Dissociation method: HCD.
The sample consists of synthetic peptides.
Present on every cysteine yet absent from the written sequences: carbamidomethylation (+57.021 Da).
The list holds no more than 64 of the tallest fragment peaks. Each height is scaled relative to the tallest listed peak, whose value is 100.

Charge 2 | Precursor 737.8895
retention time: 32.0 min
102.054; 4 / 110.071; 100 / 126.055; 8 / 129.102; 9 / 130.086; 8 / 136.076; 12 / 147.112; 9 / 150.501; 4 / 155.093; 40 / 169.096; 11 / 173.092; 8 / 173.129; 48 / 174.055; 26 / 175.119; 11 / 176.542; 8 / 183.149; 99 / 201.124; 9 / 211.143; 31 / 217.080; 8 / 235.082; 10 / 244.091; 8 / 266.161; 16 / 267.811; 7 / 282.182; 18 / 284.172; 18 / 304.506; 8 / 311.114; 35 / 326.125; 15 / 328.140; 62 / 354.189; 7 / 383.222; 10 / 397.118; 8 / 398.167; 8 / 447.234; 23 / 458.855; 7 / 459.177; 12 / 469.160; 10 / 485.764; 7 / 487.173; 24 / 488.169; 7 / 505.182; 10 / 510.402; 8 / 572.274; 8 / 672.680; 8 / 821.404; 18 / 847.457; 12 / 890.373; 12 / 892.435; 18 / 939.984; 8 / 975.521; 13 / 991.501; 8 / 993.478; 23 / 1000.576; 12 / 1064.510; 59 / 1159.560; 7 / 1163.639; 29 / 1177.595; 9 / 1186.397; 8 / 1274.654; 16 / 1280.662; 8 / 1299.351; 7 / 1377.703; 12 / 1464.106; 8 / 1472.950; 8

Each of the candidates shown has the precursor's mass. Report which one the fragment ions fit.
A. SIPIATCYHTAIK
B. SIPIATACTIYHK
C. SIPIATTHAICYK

B, namely SIPIATACTIYHK.

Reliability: 99%
Identified fragments:
| m/z | ion |
|---|---|
| 110.07 | Imm-H |
| 129.10 | y1-H2O |
| 130.09 | y1-NH3 |
| 136.08 | Imm-Y |
| 147.11 | y1 |
| 173.13 | a2 |
| 201.12 | b2 |
| 266.16 | y2-H2O |
| 282.18 | internal PIA |
| 284.17 | y2 |
| 447.23 | y3 |
| 821.40 | y6 |
| 892.44 | y7 |
| 993.48 | y8 |
| 1064.51 | y9 |
| 1177.60 | y10 |
| 1274.65 | y11 |